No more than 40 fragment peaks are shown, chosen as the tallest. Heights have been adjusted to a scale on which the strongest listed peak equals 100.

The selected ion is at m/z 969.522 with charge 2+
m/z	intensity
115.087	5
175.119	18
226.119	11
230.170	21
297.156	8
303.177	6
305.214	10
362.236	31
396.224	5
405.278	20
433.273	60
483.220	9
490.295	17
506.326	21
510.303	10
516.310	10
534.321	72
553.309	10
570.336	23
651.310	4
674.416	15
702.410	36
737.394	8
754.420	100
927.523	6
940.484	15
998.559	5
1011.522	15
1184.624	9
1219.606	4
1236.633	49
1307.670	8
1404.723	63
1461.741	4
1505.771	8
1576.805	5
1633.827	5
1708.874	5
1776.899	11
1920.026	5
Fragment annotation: 175.119 y1, 303.177 y3, 570.336 y6, 754.420 y8, 940.484 y10, 1011.522 y11, 1236.633 y13, 1307.670 y14, 1404.723 y15, 1505.771 y16, 1576.805 y17, 362.236 b1, 433.273 b2, 534.321 b3, 702.410 b5, 927.523 b7, 998.559 b8, 1184.624 b10, 553.309 y6-NH3, 737.394 y8-NH3, 1219.606 y13-NH3, 516.310 b3-H2O, 405.278 a2, 506.326 a3, 674.416 a5, 226.119 internal-PQ, 297.156 internal-APQ, 396.224 internal-PGLGA, 483.220 internal-PQAGE, 305.214 cleaved tag
Assignment: [+304.2071]-GATPAPQAGEPSPGLGAR (99%)
Molecular formula: C77[13C]7H137N23[15N]2O27 | Explained intensity: 88% | Cleavages seen: 11 of 17 | Protein: Reticulon-1 (RTN1, Q16799) | Protein positions: 37-54 | Measured neutral mass: 1937.029 Da | Residues whose order the peaks leave open: P6-Q7, G9-E10, P11-S12, P13-L15, G16-A17

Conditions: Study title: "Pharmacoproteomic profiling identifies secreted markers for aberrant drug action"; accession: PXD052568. Biological source: Homo sapiens. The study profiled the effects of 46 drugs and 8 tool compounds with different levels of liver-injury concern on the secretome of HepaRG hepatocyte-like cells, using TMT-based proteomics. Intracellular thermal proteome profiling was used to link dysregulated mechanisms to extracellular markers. Experimental condition: strain: HepaRG. Protein digestion was performed with trypsin.